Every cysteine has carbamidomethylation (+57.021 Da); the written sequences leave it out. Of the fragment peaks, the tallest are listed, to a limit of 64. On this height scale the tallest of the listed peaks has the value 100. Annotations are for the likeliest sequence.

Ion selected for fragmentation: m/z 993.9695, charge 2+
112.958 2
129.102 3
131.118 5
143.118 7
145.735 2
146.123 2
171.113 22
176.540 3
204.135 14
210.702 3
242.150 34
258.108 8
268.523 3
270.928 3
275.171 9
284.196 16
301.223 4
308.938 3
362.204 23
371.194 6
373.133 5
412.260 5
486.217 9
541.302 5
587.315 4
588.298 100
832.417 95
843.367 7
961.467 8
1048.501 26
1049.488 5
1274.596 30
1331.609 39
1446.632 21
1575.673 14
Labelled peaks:
| m/z | ion |
|---|---|
| 588.298 | y6 |
| 832.417 | y8 |
| 1331.609 | y13 |
| 242.150 | internal-LQ |
| 1274.596 | y12 |
| 1048.501 | y10 |
| 362.204 | y4 |
| 171.113 | b2 |
| 1446.632 | y14 |
| 284.196 | b3 |
| 204.135 | y2 |
| 1575.673 | y15 |
| 275.171 | y3 |
| 486.217 | internal-LQED |
| 961.467 | y9 |
| 258.108 | internal-QE |
| 843.367 | y16-H2O²⁺ |
| 143.118 | a2 |
| 371.194 | internal-LQE |
| 412.260 | b4 |
| 373.133 | internal-QED |
| 541.302 | b5 |
| 129.102 | y1-H2O |
Call: AVLQEDGPESEPFPQ[Deamidated]SAGK, 0.99
Modified residues: deamidation on Q15; Formula: C86H131N21O33; Error: +1.3 ppm; Matched intensity: 92%; Cleavages seen: 13 of 18; From protein: Zinc finger and SCAN domain-containing protein 2 (ZSCAN2, Q7Z7L9); Location: 44-62; Observed mass: 1985.924 Da

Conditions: The specimen is from Homo sapiens. Fragmentation method: HCD.